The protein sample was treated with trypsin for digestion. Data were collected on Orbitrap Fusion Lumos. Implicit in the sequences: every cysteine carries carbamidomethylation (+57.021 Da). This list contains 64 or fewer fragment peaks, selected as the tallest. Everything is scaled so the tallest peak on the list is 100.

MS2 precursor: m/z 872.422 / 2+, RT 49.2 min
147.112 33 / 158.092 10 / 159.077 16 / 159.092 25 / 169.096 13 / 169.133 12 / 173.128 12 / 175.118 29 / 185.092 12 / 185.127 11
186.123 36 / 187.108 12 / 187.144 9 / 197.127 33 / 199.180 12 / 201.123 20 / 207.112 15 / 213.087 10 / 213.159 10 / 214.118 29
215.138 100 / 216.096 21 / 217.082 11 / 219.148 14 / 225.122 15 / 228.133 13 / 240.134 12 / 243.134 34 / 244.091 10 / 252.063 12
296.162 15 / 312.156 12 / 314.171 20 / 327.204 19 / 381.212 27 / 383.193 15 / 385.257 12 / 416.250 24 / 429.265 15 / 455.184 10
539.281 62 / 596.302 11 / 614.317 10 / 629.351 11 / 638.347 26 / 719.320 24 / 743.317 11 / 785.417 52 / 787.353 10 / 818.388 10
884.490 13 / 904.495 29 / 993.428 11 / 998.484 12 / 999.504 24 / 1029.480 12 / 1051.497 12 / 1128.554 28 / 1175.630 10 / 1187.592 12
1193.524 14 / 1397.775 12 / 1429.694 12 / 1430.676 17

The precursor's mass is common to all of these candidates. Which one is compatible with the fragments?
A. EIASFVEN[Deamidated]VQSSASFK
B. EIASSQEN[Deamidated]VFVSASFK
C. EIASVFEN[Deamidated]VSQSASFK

Best fit: B
Matches (b and y ions) = 6 for A, 11 for B and 6 for C.

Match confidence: 90%
Assignments: y1 (147.112), y3 (381.212), y5 (539.281), y6 (638.347), y7 (785.417), y8 (884.490), y9 (999.504), y10 (1128.554), y13 (1430.676), b2 (243.134), b3 (314.171), b2-H2O (225.122), b3-H2O (296.162), b4-H2O (383.193), a2 (215.138)